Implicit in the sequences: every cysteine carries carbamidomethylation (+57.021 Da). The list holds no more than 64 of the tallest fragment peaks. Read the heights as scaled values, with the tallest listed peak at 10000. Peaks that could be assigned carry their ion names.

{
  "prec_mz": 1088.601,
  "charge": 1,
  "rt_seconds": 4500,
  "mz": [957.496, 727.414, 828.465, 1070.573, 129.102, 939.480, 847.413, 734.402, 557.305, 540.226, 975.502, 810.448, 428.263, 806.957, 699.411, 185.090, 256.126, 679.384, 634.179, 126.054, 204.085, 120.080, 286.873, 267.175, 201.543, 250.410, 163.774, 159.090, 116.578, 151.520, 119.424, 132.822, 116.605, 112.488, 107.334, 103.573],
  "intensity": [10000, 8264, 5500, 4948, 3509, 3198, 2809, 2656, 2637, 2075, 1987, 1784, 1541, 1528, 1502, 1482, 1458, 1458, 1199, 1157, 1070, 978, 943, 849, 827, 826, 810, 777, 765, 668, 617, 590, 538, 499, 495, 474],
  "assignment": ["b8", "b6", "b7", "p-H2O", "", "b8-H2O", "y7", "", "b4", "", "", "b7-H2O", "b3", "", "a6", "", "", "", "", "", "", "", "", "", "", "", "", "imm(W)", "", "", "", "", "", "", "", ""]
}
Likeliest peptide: KLWEGLTEL
Estimated confidence: 99%
Molecular formula: C51H81N11O15
Theoretical neutral mass: 1087.5914 Da
Matched intensity: 59%
Bonds covered: 6 of 8
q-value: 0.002
Measured neutral mass: 1087.594 Da

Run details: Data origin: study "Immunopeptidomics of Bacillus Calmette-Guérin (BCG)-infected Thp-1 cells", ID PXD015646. Sample details: organism: Homo sapiens infected with Mycobacterium bovis BCG; strain: THP-1; material: macrophage-like cells (PMA-differentiated); treatment: infection with BCG-GFP; extract: HLA class I-bound peptides (W6/32 immunoprecipitation); fraction: pooled even HPLC fractions. Prep note: protease digestion skipped. MS instrument: Orbitrap Fusion Lumos.